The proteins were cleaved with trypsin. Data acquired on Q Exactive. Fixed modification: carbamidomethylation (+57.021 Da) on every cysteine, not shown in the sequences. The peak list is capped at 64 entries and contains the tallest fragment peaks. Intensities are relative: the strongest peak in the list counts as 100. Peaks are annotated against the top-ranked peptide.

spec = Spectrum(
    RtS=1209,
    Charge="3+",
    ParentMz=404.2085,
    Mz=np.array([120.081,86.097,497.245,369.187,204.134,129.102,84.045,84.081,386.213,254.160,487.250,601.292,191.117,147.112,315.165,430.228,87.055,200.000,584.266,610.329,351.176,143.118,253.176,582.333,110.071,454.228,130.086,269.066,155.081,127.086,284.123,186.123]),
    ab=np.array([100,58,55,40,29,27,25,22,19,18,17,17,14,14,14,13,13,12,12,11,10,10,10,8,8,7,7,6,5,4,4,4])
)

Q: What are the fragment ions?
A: imm(E-H2O) (84.045); imm(K-NH3) (84.081); imm(L/I) (86.097); imm(N) (87.055); internal-GP-CO (127.086); y1-H2O (129.102); y1-NH3 (130.086); y1 (147.112); internal-GP (155.081); y2-H2O (186.123); y2 (204.134); b2 (254.160); internal-GPE (284.123); y3-H2O (315.165); b3-H2O (351.176); b3 (369.187); y4 (430.228); internal-PDQL (454.228); y5 (487.250); b4 (497.245); a5 (582.333); y6-NH3 (584.266); y6 (601.292); b5 (610.329)

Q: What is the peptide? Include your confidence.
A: RPDQLNGPEGK
ID confidence: high

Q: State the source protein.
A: Receptor-type tyrosine-protein phosphatase C (PTPRC, A0AAA9S9Q3), residues 536 to 546 (shared; other genes: 1).

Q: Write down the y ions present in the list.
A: y1, y2, y4, y5 and y6.

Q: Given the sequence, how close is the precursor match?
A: Referenced to the computed m/z of 404.2107, the error is -5.4 ppm.

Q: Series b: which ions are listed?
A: b2, b3, b4 and b5.